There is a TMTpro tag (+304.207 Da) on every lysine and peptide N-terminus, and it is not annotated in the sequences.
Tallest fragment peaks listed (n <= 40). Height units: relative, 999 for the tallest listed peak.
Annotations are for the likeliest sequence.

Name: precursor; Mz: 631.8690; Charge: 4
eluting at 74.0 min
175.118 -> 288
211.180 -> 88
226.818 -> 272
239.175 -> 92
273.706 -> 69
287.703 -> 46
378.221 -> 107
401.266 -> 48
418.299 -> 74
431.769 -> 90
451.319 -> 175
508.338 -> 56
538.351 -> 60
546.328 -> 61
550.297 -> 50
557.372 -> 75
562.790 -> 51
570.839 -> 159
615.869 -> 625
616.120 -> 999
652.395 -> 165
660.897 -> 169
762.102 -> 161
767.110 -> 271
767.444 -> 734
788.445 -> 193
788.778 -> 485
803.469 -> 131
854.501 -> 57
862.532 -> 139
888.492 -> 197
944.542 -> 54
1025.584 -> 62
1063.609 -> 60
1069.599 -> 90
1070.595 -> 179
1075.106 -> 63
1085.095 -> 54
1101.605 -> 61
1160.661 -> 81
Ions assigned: 175.12 -> y1, 550.30 -> y4, 888.49 -> y8, 660.90 -> y9++, 803.47 -> y12++, 418.30 -> b1, 287.70 -> b2++, 546.33 -> b9+++, 557.37 -> b2-NH3, 615.87 -> precursor-CH4SO++++, 616.12 -> precursor-CH4SO++++ iso1
Candidate peptides:
1) LRPM[Oxidation]TGLDKPVAAFLDR (0.90)
Mods: oxidation on M4 | Calculated monoisotopic mass: 2523.4492 Da | Mass error: -0.9 ppm | Explained intensity: 39% | Bonds covered: 7 of 16 | Observed mass: 2523.447 Da

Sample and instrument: The protease used was trypsin. The mass spectrometer was Orbitrap Fusion Lumos.